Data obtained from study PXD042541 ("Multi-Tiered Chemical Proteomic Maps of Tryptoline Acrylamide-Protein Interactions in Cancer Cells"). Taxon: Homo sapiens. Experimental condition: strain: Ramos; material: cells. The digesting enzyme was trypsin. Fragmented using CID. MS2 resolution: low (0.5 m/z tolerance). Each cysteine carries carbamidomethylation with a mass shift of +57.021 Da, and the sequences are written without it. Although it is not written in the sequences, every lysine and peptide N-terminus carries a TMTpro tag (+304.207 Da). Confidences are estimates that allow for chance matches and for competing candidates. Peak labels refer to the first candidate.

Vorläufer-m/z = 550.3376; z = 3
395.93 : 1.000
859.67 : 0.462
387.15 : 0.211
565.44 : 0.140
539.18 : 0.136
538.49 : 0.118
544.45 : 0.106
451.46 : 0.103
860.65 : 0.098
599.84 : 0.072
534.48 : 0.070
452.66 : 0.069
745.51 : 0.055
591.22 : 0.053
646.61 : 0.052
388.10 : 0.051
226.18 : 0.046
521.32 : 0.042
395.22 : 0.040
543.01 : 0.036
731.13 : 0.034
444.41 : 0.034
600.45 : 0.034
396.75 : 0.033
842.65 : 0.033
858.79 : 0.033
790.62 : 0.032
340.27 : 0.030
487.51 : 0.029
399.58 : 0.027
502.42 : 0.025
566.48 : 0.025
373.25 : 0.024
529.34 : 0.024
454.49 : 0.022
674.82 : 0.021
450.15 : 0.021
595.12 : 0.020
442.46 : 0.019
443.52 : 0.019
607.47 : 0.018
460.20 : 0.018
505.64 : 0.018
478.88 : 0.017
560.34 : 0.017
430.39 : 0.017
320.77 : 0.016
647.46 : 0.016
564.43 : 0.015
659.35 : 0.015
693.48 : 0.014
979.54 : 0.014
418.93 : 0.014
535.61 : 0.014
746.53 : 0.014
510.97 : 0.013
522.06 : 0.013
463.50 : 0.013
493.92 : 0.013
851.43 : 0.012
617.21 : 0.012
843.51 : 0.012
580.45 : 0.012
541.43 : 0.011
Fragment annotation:
m/z 395.93: y4 2+
m/z 859.67: b5
m/z 565.44: y2
m/z 544.45: p-H2O 3+
m/z 451.46: y1
m/z 860.65: b5 13C
m/z 745.51: b4
m/z 646.61: b3
m/z 543.01: b7 2+
m/z 842.65: b5-NH3
m/z 790.62: y4
m/z 502.42: y6 2+
m/z 566.48: y2 13C
m/z 647.46: b3 13C
m/z 746.53: b4 13C
m/z 843.51: b5-NH3 13C
Suggested sequence: VLEVNPQNK
Confidence in the match: 0.99
Molecular formula: C61[13C]14H127N15[15N]4O21
Precursor error: +6.3 ppm
Explained intensity: 57%
Bonds covered: 5 of 8
Organism: Homo sapiens
Observed mass: 1647.991 Da